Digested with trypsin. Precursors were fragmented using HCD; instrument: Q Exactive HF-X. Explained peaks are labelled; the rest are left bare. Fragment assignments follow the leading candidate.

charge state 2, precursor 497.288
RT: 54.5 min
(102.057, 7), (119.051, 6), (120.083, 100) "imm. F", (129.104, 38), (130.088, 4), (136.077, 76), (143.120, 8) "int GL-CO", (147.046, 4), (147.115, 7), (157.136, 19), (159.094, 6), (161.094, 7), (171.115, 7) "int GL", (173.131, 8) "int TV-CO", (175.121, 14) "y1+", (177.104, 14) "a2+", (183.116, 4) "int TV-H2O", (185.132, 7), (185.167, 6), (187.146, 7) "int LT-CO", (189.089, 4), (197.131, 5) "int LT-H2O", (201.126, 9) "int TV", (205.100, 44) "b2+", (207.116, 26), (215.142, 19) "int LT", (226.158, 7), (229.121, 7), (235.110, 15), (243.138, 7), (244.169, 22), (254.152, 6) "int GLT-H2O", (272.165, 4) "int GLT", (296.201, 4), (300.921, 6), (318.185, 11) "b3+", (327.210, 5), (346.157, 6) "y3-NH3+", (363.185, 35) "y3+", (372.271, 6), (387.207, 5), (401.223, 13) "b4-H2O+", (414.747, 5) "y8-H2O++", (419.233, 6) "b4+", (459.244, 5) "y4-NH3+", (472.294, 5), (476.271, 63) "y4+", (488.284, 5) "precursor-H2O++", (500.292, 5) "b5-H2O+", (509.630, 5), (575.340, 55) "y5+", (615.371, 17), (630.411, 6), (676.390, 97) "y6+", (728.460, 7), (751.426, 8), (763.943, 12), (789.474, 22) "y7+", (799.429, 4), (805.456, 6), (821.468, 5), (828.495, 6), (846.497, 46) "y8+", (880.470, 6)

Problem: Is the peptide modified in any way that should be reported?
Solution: No, nothing to report.

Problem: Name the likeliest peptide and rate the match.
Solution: FGLTVIGMR (very high)

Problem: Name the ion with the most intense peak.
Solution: m/z 120.083 corresponds to imm. F, i.e. the immonium ion of phenylalanine.

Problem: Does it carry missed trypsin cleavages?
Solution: The peptide contains none.

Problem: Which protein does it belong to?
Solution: TrkA family potassium uptake protein (RAK27_16575, A0AAW9K6M1, Carnobacterium maltaromaticum), residues 173 to 181.